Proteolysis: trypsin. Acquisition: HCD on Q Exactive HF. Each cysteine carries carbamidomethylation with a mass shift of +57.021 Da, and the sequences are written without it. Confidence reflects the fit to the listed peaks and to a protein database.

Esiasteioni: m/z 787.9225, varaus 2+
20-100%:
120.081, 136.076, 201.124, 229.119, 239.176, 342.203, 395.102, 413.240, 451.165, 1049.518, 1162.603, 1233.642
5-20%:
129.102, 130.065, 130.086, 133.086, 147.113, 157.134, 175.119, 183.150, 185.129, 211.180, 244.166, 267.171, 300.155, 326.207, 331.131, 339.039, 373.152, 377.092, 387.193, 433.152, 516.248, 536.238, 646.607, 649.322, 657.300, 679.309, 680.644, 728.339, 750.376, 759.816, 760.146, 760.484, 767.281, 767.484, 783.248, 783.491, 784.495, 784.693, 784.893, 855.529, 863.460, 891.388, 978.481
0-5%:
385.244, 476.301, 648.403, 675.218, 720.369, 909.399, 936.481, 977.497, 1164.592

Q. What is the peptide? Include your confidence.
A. DLLAIADLTIEEMK
How sure: near certain
Competing matches: none

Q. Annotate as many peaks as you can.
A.
147.113 y1
536.238 y4
649.322 y5
750.376 y6
863.460 y7
978.481 y8
1049.518 y9
1162.603 y10
1233.642 y11
229.119 b2
342.203 b3
413.240 b4
129.102 y1-H2O
130.086 y1-NH3
201.124 a2
385.244 a4
300.155 internal-IAD

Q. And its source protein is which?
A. Ornithine carbamoyltransferase (argF, Q55497), residues 10 to 23.

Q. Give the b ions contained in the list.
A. b2, b3 and b4.

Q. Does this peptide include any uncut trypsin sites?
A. No, none.

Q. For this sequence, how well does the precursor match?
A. m/z calculated: 787.9209. Resulting error: +2.0 ppm.